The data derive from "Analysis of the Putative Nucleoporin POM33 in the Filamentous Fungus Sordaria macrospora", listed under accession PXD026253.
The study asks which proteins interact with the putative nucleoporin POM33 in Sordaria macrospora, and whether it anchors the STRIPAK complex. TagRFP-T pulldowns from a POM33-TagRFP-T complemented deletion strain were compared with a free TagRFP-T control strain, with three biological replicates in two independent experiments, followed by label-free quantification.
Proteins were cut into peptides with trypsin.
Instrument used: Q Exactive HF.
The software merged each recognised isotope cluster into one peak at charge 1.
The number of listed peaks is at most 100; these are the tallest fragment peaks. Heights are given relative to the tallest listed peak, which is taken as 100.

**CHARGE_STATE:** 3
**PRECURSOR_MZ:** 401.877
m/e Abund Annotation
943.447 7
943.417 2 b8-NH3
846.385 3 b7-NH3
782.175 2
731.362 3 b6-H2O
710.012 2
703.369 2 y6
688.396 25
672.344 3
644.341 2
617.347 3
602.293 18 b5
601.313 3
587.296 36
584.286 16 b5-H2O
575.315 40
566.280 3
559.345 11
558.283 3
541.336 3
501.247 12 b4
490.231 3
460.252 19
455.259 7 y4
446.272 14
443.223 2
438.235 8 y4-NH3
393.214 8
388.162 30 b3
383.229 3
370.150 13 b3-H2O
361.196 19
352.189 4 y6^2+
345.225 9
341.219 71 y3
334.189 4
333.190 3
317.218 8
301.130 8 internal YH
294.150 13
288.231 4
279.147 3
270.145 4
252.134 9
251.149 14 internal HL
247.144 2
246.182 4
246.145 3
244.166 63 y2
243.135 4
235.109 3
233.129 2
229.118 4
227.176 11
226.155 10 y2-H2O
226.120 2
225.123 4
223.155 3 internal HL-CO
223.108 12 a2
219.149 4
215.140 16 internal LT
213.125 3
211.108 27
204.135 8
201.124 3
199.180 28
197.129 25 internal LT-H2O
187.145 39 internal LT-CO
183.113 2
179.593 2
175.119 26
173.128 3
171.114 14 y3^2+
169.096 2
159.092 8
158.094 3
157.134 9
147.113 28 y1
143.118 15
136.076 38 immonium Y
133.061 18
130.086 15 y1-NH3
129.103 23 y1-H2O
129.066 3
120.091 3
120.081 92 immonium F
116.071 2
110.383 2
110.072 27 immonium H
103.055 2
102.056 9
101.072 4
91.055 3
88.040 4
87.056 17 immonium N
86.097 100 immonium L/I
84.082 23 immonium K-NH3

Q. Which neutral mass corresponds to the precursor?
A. 1202.609 Da; that is (m/z − 1.00728) times 3.

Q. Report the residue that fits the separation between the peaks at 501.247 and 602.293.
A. The match is threonine (T): gap 101.046, residue mass 101.048.

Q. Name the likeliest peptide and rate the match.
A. SYHLTFNPPK, probability 0.99

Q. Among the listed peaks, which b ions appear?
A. b3, b4 and b5.

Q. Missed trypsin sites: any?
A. It has none.